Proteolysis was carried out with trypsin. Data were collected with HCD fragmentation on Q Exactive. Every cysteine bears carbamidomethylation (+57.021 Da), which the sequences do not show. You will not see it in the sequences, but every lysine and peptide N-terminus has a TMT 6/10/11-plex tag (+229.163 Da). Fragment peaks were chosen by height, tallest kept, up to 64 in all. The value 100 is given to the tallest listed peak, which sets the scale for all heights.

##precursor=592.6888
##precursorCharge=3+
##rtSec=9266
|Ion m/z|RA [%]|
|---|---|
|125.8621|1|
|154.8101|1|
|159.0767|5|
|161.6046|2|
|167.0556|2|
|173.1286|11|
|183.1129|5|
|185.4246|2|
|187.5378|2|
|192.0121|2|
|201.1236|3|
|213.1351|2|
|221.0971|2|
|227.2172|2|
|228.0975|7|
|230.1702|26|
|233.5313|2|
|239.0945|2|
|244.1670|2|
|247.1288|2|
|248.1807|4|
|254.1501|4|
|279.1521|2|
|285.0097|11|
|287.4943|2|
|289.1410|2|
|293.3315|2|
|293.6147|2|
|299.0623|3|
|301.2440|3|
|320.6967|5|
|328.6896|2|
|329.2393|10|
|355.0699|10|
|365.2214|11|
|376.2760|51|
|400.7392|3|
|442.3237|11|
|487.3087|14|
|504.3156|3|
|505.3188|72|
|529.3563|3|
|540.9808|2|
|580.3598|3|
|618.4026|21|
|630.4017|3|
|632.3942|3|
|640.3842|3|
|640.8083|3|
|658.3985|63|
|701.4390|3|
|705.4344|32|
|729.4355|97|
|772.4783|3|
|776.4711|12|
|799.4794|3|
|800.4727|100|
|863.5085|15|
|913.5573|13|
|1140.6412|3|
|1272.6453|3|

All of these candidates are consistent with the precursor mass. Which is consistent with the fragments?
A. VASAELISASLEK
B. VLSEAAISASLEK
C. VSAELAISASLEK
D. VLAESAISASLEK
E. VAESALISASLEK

B, namely VLSEAAISASLEK. Compare the matched b and y ions: 10 for A, 13 for B, 11 for C, 11 for D and 9 for E.

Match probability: 99%
Fragment annotation: 800.4727 [b6], 729.4355 [b5], 505.3188 [y2], 658.3985 [b4], 376.2760 [y1], 705.4344 [y4], 230.1702 [cleaved tag], 618.4026 [y3], 863.5085 [y6], 487.3087 [y2-H2O], 913.5573 [b7], 776.4711 [y5], 442.3237 [b2], 173.1286 [LS-CO internal], 329.2393 [b1], 183.1129 [LS-H2O internal], 159.0767 [SA internal], 201.1236 [LS internal], 1140.6412 [b10-H2O], 529.3563 [b3], 640.3842 [b4-H2O], 301.2440 [a1], 772.4783 [a6], 630.4017 [a4], 701.4390 [a5]